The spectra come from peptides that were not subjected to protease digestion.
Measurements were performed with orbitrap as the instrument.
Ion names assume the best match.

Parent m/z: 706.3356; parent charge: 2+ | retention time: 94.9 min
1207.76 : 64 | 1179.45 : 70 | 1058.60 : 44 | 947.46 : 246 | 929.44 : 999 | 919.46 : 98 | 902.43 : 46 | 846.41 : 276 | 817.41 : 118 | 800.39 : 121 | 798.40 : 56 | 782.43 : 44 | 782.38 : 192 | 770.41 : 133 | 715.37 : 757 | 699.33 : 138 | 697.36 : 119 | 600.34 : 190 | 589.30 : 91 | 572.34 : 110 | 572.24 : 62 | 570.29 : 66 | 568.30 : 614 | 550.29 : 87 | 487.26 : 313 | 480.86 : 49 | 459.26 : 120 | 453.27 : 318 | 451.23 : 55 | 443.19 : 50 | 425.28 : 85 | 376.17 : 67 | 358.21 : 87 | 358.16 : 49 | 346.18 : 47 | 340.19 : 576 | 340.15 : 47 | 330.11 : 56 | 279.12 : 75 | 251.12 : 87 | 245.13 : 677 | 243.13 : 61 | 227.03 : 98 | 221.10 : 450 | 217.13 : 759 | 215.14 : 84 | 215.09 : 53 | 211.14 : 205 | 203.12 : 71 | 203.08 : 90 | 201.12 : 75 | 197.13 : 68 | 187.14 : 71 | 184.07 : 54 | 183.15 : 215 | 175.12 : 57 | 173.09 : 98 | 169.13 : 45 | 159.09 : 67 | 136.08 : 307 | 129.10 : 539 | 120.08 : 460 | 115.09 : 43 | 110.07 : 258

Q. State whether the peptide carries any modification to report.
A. None to report.

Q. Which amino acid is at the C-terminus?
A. Alanine (A)

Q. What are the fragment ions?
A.
- 221.10: y2
- 245.13: b2
- 358.21: b3
- 487.26: b4
- 600.34: b5
- 715.37: b6
- 846.41: b7
- 947.46: b8
- 697.36: b6-H2O
- 929.44: b8-H2O
- 217.13: a2
- 459.26: a4
- 572.34: a5
- 919.46: a8
- 183.15: internal-PL-CO
- 211.14: internal-PL
- 215.14: internal-LE-CO
- 243.13: internal-LE
- 251.12: internal-FM-CO
- 279.12: internal-FM
- 340.15: internal-ELD-H2O
- 340.19: internal-PLE
- 346.18: internal-TPF
- 358.16: internal-ELD
- 376.17: internal-PFM
- 453.27: internal-PLEL
- 568.30: internal-PLELD
- 699.33: internal-PLELDM
- 120.08: imm(F)

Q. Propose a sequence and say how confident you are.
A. FPLELDMTPFMA (99%)